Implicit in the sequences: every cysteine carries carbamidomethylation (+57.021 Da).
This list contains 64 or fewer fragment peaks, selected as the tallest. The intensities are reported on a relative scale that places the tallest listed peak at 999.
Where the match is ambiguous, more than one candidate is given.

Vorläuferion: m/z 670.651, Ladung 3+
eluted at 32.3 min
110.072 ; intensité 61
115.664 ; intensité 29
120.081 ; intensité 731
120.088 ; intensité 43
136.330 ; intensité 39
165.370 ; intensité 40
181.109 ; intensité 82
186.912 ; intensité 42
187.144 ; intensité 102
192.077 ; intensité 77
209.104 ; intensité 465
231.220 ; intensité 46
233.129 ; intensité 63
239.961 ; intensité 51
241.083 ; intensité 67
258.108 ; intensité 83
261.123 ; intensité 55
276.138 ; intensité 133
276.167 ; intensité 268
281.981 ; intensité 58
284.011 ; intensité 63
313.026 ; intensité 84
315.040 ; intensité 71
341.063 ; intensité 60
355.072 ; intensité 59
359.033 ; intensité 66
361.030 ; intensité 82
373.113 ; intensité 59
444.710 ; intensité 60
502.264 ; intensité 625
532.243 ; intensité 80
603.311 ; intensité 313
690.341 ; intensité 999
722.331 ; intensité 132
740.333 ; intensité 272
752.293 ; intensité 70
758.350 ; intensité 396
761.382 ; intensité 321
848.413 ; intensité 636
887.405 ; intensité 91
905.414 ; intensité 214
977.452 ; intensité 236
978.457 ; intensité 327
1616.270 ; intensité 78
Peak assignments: y2 276.167 | y4 502.264 | y5 603.311 | y6 690.341 | y7 761.382 | y8 848.413 | y9 977.452 | b2 209.104 | b7 758.350 | b8 905.414 | b7-H2O 740.333 | b8-H2O 887.405 | a2 181.109 | int PY-CO 233.129 | int QE 258.108 | int PY 261.123 | H immonium 110.072 | F immonium 120.081
Best candidate: AHPYSTTFQESASTPETR
How sure: 99%
Competing matches: none found
PTMs: none
Chemical formula: C86H128N24O32
Protein's organism: Homo sapiens
Neutral mass: 2008.931 Da

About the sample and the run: The biological material was derived from Homo sapiens. How were the ions fragmented? By HCD.